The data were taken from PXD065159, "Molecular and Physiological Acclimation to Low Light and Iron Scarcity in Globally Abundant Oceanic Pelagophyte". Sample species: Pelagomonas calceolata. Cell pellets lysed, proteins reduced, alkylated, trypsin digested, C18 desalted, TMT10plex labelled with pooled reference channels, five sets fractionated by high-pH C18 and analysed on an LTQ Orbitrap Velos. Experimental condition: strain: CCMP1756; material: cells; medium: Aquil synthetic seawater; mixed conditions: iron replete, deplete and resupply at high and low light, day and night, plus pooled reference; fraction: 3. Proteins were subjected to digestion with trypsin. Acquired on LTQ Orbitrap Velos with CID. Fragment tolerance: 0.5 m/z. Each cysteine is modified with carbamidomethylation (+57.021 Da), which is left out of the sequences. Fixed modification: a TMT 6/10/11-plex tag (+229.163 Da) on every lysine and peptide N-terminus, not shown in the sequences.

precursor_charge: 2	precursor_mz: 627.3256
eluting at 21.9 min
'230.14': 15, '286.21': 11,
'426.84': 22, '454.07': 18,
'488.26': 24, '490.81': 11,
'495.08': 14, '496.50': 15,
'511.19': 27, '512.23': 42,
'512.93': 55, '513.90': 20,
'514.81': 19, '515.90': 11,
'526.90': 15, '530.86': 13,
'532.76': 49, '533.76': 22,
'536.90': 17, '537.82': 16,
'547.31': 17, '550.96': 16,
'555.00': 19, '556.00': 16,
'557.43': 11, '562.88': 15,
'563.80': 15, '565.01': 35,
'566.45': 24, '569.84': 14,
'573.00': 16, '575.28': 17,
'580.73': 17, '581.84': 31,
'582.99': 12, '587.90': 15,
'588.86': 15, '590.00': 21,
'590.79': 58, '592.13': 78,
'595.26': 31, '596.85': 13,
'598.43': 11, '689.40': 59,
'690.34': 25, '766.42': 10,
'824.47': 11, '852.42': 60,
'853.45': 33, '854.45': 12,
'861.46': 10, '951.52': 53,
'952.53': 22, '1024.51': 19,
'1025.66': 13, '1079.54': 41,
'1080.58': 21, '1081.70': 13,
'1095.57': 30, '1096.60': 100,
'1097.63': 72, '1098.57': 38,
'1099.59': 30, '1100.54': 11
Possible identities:
- GSNSNYVQR (good, 90%)
Theoretical neutral mass: 1252.6363 Da
Error: +0.3 ppm
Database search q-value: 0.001
Protein: Eukaryotic translation initiation factor 3 subunit C (PCAL00307_LOCUS4347, A0A7S4E4E4)
Residues: 961-969
Organism: Pelagomonas calceolata
Order not fixed by the main ion series: G1-N3
Labelled peaks: 852.42 = b6; 689.40 = b5; 951.52 = b7; 1079.54 = b8; 853.45 = b6 isotope; 690.34 = b5 isotope; 488.26 = b3; 952.53 = b7 isotope; 1080.58 = b8 isotope; 547.31 = a4 or y4-H2O; 575.28 = b4; 286.21 = y2-NH3; 766.42 = y6